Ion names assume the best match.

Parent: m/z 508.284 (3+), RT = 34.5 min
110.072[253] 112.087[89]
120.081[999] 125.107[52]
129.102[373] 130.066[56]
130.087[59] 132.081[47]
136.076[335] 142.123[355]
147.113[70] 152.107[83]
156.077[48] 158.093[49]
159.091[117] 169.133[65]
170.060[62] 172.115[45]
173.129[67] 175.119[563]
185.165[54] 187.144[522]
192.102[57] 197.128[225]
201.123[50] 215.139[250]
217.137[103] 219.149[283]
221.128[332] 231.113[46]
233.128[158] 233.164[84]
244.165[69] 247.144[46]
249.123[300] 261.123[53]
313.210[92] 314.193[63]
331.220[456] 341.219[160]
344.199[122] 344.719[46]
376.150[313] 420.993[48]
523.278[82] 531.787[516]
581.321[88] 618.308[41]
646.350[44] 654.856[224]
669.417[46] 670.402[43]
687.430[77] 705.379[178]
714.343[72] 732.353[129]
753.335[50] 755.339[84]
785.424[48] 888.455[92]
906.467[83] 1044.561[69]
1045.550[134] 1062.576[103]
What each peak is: 120.081 imm(F) | 175.119 y1 | 187.144 a2 | 531.787 y8++ | 331.220 y2 | 136.076 imm(Y) | 221.128 int(TF-CO) | 376.150 int(PYD) | 249.123 int(TF) | 219.149 int(FV-CO) | 215.139 b2 | 197.128 b2-H2O | 654.856 y10++ | 705.379 y11++ | 233.128 int(PY-CO) | 1045.550 y8-NH3 | 732.353 int(PYDIKD) | 344.199 b3-H2O | 1062.576 y8 | 313.210 y2-H2O | 112.087 imm(R-NH3) | 581.321 y9++ | 523.278 y8-NH3++ | 687.430 y5 | 1044.561 y8-H2O | 314.193 y2-NH3 | 261.123 int(PY) | 158.093 y1-NH3 | 785.424 y6-NH3 | 669.417 y5-H2O | 231.113 int(TF-H2O) | 247.144 int(FV) | 670.402 y5-NH3
Top candidate: ITFVPYDIKDRR, 99%
Bonds covered: 7 of 11 | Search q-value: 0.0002 | Neutral mass: 1521.830 Da | Order not shown by the fragments: P5-D7, I8-D10

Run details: The sample material stems from Elysia crispata. Conditions of this sample: material: mucus; time: adult. Proteolysis: trypsin. Setup: Q Exactive, HCD.